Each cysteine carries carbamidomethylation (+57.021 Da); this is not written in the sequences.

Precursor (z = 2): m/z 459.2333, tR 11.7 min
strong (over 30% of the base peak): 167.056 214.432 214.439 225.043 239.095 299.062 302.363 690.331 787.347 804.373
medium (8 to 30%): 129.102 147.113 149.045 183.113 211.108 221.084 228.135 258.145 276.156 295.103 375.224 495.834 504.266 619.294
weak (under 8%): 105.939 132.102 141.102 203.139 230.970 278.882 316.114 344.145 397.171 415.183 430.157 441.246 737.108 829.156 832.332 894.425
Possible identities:
  INADEVEK: 0.99
Monoisotopic mass: 916.4502 Da
Mass error: +2.0 ppm
Bond coverage: 7 of 7
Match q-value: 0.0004
Protein: ATP synthase subunit alpha 2 (atpA2, Q5ZR99)
Residues: 308-315
Order not fixed by the main ion series: none
Fragment annotation: 804.37 y7, 690.33 y6, 787.35 y7-NH3, 129.10 y1-H2O, 228.14 b2, 211.11 b2-NH3, 276.16 y2, 375.22 y3, 619.29 y5, 147.11 y1, 504.27 y4, 258.15 y2-H2O, 316.11 internal ADE, 344.15 internal DEV, 415.18 internal ADEV, 430.16 internal NADE, 397.17 b4-NH3

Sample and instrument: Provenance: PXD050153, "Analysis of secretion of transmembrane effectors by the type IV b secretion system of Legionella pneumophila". The sample is from Legionella pneumophila. Enzyme used for proteolysis: trypsin. Acquisition: HCD on Q Exactive.